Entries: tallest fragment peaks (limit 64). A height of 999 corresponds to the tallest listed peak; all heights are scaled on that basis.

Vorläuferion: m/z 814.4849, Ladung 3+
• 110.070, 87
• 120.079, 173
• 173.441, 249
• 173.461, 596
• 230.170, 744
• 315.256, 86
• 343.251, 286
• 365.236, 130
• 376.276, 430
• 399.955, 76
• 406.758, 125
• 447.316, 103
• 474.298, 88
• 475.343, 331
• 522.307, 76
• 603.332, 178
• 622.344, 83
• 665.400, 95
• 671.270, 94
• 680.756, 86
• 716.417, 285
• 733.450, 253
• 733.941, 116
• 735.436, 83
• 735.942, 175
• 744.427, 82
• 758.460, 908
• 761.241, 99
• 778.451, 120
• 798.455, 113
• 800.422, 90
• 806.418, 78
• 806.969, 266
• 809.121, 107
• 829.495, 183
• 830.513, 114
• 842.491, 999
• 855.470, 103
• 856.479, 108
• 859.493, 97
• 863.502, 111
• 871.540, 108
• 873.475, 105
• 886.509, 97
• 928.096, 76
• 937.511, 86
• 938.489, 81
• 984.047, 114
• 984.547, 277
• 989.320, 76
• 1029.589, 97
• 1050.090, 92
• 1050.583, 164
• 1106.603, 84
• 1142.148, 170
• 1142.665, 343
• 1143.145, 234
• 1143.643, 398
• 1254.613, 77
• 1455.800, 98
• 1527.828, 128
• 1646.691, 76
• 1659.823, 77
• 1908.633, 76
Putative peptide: (tmt)-LMELLGPEK(tmt)VDPADVK(tmt), near certain, 99%
Formula: C102[13C]12H192N21[15N]3O31S | Error: +4.5 ppm | Intensity explained: 52% | Bonds covered: 12 of 15 | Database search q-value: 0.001 | Measured neutral mass: 2440.433 Da
Assignments:
842.491: b11^2+
758.460: y5
230.170: cleaved tag
376.276: y1
475.343: y2
343.251: b1
716.417: b4
806.969: y11^2+
829.495: b5
603.332: b3
1050.583: y15^2+ M+1
778.451: y10^2+
984.047: b14^2+
798.455: y11-17^2+
863.502: y12^2+
856.479: y6-18 M+1
873.475: y6
855.470: y6-18
886.509: b6
665.400: y8^2+
1050.090: y15^2+
474.298: b2
315.256: a1
735.436: b9^2+

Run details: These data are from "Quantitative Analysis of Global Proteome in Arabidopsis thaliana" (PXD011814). Organism(s): Arabidopsis thaliana. Sample conditions: material: seedling. Proteins were cut into peptides with trypsin. Spectra were recorded on Q Exactive using HCD fragmentation.